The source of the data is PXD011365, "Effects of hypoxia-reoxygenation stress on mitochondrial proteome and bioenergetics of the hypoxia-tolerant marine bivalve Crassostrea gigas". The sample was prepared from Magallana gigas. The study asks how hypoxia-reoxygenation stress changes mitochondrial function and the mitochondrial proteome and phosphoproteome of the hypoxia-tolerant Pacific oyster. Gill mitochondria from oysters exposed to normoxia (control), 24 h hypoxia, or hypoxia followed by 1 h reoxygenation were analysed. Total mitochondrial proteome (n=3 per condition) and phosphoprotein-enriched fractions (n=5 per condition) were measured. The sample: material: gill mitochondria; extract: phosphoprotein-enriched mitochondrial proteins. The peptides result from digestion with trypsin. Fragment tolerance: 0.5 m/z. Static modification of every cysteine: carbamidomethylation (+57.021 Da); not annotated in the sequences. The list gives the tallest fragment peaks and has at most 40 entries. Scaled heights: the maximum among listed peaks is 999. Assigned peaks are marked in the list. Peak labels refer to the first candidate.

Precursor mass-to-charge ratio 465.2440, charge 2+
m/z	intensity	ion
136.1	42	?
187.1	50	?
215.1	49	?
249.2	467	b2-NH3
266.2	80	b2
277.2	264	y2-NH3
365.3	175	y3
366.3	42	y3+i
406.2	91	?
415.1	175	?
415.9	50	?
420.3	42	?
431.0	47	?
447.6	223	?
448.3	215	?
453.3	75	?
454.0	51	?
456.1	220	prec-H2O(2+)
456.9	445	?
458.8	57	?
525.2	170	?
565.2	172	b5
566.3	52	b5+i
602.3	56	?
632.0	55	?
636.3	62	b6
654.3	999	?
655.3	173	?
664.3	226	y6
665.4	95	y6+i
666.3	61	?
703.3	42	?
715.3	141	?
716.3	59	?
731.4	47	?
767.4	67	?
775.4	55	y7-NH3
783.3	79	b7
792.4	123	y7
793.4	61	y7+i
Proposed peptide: HQALDAFK
Confidence: very high, 99%
Modified residues: none
Error: -3.5 ppm
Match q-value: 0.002
Precursor neutral mass: 928.473 Da